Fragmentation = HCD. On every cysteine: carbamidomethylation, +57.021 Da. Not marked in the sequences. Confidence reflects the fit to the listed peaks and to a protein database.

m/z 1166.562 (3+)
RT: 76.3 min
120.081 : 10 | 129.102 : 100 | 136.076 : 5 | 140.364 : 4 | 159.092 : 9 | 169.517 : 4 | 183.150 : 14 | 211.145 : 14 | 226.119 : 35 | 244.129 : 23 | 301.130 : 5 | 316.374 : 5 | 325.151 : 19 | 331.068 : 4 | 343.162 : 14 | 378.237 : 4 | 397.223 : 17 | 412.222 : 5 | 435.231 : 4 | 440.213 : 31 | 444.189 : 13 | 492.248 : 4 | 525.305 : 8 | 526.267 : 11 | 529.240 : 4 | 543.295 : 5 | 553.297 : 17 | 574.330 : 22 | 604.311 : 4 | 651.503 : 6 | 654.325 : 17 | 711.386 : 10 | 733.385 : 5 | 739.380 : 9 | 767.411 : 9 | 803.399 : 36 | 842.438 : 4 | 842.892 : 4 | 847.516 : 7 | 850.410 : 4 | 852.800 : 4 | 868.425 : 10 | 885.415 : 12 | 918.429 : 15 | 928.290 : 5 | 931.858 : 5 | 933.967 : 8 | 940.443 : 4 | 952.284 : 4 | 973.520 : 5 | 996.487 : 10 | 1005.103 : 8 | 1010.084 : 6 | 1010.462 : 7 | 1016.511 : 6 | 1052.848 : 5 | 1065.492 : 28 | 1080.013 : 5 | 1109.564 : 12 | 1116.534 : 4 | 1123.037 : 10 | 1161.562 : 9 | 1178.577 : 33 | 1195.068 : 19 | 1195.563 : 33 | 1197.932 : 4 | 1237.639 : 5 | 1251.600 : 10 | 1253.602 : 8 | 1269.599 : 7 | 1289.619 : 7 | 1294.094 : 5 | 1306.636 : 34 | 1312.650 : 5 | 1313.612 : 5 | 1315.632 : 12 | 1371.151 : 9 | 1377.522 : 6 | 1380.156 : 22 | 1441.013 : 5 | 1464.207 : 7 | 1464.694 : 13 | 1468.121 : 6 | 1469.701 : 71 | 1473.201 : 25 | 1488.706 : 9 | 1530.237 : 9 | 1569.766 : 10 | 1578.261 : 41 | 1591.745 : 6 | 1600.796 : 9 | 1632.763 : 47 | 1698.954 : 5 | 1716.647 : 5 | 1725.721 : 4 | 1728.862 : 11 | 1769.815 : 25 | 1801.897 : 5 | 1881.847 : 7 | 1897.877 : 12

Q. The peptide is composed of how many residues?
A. It has 29 residues.

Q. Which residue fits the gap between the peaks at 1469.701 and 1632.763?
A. The gap equals 163.062 and corresponds to tyrosine (Y), which has a residue mass of 163.063.

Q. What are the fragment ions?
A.
574.330 → y5
803.399 → y7 +ND
918.429 → y8 +D
1065.492 → y9 +F
1178.577 → y10 +L
1306.636 → y11 +Q
1469.701 → y12 +Y
1632.763 → y13 +Y
1769.815 → y14 +H
885.415 → y14^2
1897.877 → y15 +Q
1123.037 → y18^2 +SFI
1195.068 → y20^2 +GS
1251.600 → y21^2 +I
1315.632 → y22^2 +Q
1380.156 → y23^2 +E
1473.201 → y24^2 +W
1578.261 → y26^2 +PI
343.162 → b3 +[Acetyl]-GDK
440.213 → b4 +P
553.297 → b5 +I
739.380 → b6 +W
868.425 → b7 +E
996.487 → b8 +Q
1109.564 → b9 +I
1253.602 → b11 +GS
1600.796 → b14 +SFI
1728.862 → b15 +Q
1161.562 → y10-NH3
1289.619 → y11-NH3
940.443 → y15-H2O^2
1371.151 → y23-H2O^2
1464.694 → y24-NH3^2
1569.766 → y26-NH3^2
325.151 → b3-H2O
850.410 → b7-H2O
525.305 → a5
711.386 → a6
183.150 → PI-CO internal
211.145 → PI internal
244.129 → DK internal
301.130 → HY internal
397.223 → PIW internal
444.189 → WEQ internal
526.267 → PIWE internal
654.325 → PIWEQ internal
767.411 → PIWEQI internal
120.081 → immonium F
136.076 → immonium Y
159.092 → immonium W
1195.563 → y20^2 iso1

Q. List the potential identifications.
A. [Acetyl]-GDKPIWEQIGSSFIQHYYQLFDNDRTQLG
How sure: 99%

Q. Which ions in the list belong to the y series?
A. y5, y7, y8, y9, y10, y11, y12, y13, y14, y15, y18, y20, y21, y22, y23, y24 and y26.

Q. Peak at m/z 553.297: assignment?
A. The identity of the m/z 553.297 peak is b5: the first 5 residues (GDKPI), charge 1+.

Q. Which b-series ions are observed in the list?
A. b3, b4, b5, b6, b7, b8, b9, b11, b14 and b15.

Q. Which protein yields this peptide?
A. Nuclear transport factor 2 (NUTF2, P61970), residues 2 to 30.